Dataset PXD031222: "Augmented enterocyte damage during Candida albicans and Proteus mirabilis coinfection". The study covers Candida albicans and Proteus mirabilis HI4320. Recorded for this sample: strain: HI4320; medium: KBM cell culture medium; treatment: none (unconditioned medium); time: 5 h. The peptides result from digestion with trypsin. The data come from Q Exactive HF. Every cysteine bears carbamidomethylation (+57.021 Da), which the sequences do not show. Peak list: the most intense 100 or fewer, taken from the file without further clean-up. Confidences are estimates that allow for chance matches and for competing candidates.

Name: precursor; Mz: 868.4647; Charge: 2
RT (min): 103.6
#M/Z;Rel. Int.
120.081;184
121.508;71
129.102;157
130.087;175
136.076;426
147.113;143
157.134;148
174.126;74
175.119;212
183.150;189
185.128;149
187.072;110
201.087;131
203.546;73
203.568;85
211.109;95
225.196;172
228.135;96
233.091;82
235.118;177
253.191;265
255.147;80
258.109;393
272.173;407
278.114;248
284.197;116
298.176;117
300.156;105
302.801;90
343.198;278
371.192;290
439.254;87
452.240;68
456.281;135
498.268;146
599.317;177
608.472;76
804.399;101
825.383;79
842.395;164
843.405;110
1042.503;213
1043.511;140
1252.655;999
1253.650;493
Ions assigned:
  175.119 y1
  272.173 y2
  498.268 y4
  599.317 y5
  842.395 y7
  1042.503 y9
  1252.655 y11
  185.128 b2
  371.192 b4
  255.147 y2-NH3
  825.383 y7-NH3
  157.134 a2
  343.198 a4
  187.072 int EG
  201.087 int AE
  228.135 int IN
  258.109 int AEG
  298.176 int PLS
  300.156 int EGL
  843.405 y7+i
  1043.511 y9+i
  1253.650 y11+i
Leading candidate: IAEGLPLSINETPEPR
ID confidence: 0.99
Formula: C76H126N20O26
Theoretical neutral mass: 1734.9152 Da
Precursor error: -0.2 ppm
Share of listed intensity explained: 61%
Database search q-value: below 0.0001
Protein: Biotin carboxylase (PMI3559, B4EWF1)
Species: Proteus mirabilis
Observed mass: 1734.915 Da
Order not fixed by the main ion series: I1-A2, E3-G4, P6-L7, S8-I9, N10-E11, P13-E14